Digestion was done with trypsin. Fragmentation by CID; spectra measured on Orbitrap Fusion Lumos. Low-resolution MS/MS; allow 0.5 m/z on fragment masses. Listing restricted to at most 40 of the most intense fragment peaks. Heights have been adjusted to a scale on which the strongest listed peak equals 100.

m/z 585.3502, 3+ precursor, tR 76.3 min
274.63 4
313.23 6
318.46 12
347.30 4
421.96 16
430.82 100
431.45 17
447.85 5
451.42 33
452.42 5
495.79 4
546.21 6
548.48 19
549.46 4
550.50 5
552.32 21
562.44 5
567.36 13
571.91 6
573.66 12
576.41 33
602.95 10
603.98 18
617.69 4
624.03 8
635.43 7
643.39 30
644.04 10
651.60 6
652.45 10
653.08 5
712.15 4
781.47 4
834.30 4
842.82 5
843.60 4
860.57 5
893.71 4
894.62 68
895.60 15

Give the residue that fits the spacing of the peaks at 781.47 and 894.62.
Observed 113.15, residue mass 113.08, matched to leucine or isoleucine (L/I).

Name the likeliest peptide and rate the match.
[TMTpro]-TLDFIPQSPK[TMTpro]
How sure: firm

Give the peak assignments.
318.46  y3²⁺
421.96  y5-H2O²⁺
430.82  y5²⁺
447.85  b5²⁺
451.42  y1
452.42  y1 M+1
548.48  y2
549.46  y2 M+1
603.98  b8²⁺
635.43  y3
643.39  b9-H2O²⁺
652.45  b9²⁺
781.47  b4
860.57  y5
894.62  b5
895.60  b5 M+1

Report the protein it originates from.
Glutamine synthetase 2 cytoplasmic (Gs2, P20478), residues 52 to 61; it is shared, with other genes numbering 1.

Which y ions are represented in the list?
y1, y2, y3 and y5.

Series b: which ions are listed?
b4, b5, b8 and b9.

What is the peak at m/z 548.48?
The ion at m/z 548.48 is y2, corresponding to the last 2 residues (PK), charge 1+.